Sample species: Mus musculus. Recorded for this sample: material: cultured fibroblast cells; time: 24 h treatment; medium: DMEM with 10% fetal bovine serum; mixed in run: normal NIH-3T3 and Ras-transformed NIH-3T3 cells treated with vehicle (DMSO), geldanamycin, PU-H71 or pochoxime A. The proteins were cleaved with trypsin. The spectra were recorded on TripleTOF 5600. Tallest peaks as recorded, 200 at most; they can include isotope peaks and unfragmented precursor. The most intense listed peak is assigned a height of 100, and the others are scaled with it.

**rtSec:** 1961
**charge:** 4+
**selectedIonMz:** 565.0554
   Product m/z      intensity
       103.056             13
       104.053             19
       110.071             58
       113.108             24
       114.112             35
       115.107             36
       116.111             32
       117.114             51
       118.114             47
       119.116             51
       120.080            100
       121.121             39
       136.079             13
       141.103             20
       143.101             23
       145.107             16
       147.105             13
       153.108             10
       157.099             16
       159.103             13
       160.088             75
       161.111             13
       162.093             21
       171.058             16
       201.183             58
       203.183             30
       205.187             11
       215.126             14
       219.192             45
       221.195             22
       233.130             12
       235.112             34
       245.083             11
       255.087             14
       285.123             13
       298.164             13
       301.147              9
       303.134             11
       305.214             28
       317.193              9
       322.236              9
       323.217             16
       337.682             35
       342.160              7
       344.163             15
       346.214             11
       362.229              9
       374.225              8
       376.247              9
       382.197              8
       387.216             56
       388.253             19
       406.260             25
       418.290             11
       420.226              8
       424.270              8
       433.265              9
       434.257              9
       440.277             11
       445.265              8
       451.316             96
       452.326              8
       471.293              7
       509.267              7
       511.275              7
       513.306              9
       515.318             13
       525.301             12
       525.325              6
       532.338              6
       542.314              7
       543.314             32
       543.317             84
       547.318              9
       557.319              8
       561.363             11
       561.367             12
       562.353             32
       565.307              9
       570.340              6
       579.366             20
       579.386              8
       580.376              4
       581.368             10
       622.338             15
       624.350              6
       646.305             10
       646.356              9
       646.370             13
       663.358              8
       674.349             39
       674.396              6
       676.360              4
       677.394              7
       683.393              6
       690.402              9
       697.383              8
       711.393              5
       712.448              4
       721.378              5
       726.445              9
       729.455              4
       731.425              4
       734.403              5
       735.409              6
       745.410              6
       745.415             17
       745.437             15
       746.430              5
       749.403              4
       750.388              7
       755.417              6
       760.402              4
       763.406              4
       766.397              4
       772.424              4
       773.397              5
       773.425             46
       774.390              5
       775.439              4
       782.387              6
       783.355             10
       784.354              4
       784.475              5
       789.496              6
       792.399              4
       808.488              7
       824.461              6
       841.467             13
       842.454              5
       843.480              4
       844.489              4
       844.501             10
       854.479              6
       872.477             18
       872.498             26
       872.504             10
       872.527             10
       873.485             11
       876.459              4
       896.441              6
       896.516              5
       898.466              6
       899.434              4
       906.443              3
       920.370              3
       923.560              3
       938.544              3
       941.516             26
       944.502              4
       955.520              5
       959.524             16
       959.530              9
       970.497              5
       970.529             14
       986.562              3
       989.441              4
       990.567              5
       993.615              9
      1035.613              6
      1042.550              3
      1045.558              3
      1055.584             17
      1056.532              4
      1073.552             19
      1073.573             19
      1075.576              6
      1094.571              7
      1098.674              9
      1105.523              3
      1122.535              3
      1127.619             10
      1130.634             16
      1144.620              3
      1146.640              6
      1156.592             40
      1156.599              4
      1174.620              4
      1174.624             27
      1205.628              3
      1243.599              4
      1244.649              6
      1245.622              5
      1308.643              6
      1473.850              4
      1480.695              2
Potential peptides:
  [iTRAQ8plex]-THMVVSNTLEDFQK[iTRAQ8plex] (0.99)
Modified residues: an iTRAQ 8-plex tag on the N-terminus and an iTRAQ 8-plex tag on K14 | Molecular formula: C85[13C]14H161N25[15N]2O30S | Precursor error: -4.8 ppm | Backbone bonds with an ion: 13 of 13 | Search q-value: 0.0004 | Protein: Bifunctional glutamate/proline--tRNA ligase (Eprs1, Q8CGC7) | Position in protein: 1422-1435 | Residues the ladder does not order: none
What each peak is: 451.316 y1, 543.317 b2, 110.071 imm. H, 387.216 b4++, 117.114 reporter, 119.116 reporter, 118.114 reporter, 773.425 b4, 1156.592 b8-H2O, 674.349 b3, 121.121 reporter, 115.107 reporter, 337.682 b3++, 114.112 reporter, 562.353 y2-NH3, 116.111 reporter, 305.214 tag ion, 1174.624 b8, 941.516 b6-H2O, 872.498 b5, 406.260 b1, 113.108 reporter, 104.053 imm. M, 1073.573 b7, 745.437 a4, 970.529 y5, 646.370 a3, 841.467 y4, 515.318 a2, 525.301 b2-H2O, 561.367 y2-H2O, 844.501 a5, 726.445 y3, 959.530 b6, 579.386 y2, 824.461 y4-NH3, 854.479 b5-H2O, 755.417 b4-H2O, 766.397 b11++, 1056.532 b7-NH3